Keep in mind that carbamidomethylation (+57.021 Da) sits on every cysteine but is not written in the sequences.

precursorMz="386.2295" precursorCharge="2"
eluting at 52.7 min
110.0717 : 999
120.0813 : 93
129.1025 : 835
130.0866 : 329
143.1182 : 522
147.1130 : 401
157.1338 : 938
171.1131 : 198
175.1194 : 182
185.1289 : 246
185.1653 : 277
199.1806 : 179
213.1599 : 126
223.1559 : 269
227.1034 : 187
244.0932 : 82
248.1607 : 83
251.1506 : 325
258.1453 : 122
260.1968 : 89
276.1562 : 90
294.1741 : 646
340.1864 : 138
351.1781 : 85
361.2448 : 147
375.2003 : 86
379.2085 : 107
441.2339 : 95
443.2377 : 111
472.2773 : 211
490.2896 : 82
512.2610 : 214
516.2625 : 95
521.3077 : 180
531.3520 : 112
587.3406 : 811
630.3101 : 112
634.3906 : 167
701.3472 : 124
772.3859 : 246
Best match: LAPAMIR, probability 0.45; IAPAMLR, probability 0.45
Observed mass: 770.444 Da
Annotated peaks under the best match: {"y1": 175.1194, "y4": 490.2896, "y5": 587.3406, "y5^2": 294.1741, "b2": 185.1289, "y4-H2O": 472.2773, "a2": 157.1338}

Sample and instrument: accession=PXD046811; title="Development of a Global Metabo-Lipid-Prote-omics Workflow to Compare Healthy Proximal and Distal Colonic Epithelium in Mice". Sample source (organism): Mus musculus. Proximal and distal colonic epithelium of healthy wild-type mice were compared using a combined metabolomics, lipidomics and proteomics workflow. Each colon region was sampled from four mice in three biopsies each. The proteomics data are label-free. Digestion protease: trypsin. Acquired on Q Exactive HF-X with HCD.